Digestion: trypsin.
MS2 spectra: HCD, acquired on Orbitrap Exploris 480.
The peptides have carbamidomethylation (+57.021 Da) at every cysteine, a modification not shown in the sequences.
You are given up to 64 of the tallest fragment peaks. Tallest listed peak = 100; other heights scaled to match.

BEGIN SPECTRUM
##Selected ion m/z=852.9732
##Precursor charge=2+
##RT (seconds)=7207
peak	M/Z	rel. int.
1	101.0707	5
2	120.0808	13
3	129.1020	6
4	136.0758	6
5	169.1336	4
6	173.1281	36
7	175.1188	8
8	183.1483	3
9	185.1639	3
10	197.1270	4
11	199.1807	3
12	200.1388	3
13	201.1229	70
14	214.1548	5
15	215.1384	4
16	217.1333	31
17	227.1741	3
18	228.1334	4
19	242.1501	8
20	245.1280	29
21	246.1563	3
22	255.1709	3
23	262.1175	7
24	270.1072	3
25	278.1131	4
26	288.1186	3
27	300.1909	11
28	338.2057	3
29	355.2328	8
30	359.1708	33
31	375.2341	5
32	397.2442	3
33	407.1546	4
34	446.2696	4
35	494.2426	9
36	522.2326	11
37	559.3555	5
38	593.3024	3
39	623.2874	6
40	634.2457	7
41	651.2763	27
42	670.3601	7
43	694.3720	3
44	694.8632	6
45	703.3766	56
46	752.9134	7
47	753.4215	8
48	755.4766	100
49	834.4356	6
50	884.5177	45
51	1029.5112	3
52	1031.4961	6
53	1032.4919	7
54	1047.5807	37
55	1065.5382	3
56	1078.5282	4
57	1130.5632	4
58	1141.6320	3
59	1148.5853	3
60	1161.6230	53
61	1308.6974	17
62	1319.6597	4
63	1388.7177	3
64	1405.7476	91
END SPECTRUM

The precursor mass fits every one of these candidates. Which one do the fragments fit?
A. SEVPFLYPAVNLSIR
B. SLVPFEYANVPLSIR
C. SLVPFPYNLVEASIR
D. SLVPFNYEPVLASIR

D (SLVPFNYEPVLASIR). Matches (b and y ions) = 2 for A, 10 for B, 11 for C and 15 for D.

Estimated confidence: very high
Fragment ions: y1+ = 175.1188, y3+ = 375.2341, y4+ = 446.2696, y5+ = 559.3555, y7+ = 755.4766, y8+ = 884.5177, y9+ = 1047.5807, y10+ = 1161.6230, y11+ = 1308.6974, y12+ = 1405.7476, y12++ = 703.3766, y13++ = 752.9134, b2+ = 201.1229, b3+ = 300.1909, b4+ = 397.2442, y12-NH3+ = 1388.7177, y12-H2O++ = 694.3720, y12-NH3++ = 694.8632, b9-H2O+ = 1029.5112, a2+ = 173.1281, int VP-CO = 169.1336, int VP = 197.1270, int PF-CO = 217.1333, int PF = 245.1280, int FN = 262.1175, int NY = 278.1131, int PFN = 359.1708, int NYE = 407.1546, int PFNY = 522.2326, int PFNYE = 651.2763, imm. F = 120.0808, imm. Y = 136.0758, y13++ M+1 = 753.4215